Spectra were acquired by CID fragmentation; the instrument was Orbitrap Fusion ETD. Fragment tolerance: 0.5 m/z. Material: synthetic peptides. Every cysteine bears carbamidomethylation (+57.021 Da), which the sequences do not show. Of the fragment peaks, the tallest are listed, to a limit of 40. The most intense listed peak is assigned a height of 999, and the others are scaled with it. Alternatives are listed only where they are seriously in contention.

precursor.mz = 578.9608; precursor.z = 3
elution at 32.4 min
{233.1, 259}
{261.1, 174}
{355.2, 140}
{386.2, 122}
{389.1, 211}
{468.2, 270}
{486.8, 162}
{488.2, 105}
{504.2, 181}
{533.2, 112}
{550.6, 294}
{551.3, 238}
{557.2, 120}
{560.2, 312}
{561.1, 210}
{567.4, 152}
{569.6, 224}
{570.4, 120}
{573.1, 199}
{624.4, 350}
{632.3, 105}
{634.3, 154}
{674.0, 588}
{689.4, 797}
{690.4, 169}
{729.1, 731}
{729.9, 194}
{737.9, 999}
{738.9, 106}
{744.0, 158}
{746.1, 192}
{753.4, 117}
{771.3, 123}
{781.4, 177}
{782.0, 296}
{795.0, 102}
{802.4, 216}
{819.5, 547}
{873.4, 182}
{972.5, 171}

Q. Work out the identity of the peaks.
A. 233.1 is a2+ | 261.1 is b2+ | 386.2 is y7++ | 389.1 is b3+ | 488.2 is b4+ | 573.1 is parent-H2O+++ | 624.4 is y11++ | 634.3 is y6+ | 674.0 is y12++ | 737.9 is y13++ | 771.3 is y7+ | 795.0 is b14++ | 819.5 is y14++

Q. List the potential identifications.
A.
1) PYQVFTVEHSVSVDK, 0.99